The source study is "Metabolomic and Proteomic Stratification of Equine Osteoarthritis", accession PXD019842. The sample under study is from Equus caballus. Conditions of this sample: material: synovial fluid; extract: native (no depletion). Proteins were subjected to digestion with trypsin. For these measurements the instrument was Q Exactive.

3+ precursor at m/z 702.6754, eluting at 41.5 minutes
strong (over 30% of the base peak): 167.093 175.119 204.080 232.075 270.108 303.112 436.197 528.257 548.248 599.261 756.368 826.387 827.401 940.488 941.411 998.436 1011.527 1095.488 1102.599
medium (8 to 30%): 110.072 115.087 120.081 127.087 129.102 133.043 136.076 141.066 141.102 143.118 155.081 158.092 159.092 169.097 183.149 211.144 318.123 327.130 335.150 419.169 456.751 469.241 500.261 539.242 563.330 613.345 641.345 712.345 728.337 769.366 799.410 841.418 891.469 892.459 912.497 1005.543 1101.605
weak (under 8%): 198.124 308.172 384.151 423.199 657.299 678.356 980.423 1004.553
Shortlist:
1) VSFH(+57.02)LDALAPGDGGLYTC(+57.02)R, probability 40%
2) (+57.02)-VSFHLDALAPGDGGLYTC(+57.02)R, probability 35%
Measured neutral mass: 2105.004 Da
Assigned peaks (first sequence):
y1: 175.12
y2: 335.15
y3: 436.20
y4: 599.26
y5: 712.35
y6: 769.37
y7: 826.39
y8: 941.41
y9: 998.44
y10: 1095.49
y10^2+: 548.25
b4: 528.26
b5: 641.35
b6: 756.37
b7: 827.40
b8: 940.49
b9: 1011.53
y1-NH3: 158.09
y2-NH3: 318.12
y3-NH3: 419.17
y9-H2O: 980.42
y10-H2O^2+: 539.24
b2-H2O: 169.10
a4: 500.26
a5: 613.35
a7: 799.41
a8: 912.50
internal-PG-CO: 127.09
internal-PG: 155.08
internal-PGD: 270.11
internal-H(+57.02)L: 308.17
internal-PGDG: 327.13
internal-PGDGG: 384.15
internal-H(+57.02)LD: 423.20
immonium H: 110.07
immonium F: 120.08
immonium C(cam): 133.04
immonium Y: 136.08